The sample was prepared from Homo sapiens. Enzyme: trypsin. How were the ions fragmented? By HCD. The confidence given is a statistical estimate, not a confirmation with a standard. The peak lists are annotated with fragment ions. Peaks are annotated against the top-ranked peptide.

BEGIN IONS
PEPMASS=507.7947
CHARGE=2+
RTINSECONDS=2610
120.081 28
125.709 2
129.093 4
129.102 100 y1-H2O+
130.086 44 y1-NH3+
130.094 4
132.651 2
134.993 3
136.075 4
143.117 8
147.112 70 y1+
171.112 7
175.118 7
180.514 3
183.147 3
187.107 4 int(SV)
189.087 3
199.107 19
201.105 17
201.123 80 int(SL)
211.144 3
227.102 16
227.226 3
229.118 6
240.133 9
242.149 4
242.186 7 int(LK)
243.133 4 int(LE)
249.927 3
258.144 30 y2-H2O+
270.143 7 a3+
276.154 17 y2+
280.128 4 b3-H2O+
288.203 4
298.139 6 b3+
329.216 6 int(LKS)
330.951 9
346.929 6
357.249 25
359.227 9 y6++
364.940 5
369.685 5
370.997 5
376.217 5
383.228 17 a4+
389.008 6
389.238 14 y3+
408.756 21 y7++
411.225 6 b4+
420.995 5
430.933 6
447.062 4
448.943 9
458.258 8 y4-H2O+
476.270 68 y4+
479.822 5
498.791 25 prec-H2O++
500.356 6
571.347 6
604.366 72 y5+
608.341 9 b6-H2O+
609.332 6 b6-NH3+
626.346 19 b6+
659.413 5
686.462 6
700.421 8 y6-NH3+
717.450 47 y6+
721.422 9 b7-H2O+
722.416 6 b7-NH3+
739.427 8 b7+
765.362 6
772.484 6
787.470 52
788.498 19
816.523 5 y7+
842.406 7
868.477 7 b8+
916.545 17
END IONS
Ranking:
  [Gln->pyro-Glu]-QSVLKSLEK	0.99
Modified residues: cyclisation to pyroglutamate on the N-terminus | Matched intensity: 66% | Cleavages seen: 7 of 8 | Order taken from the database: Q1-S2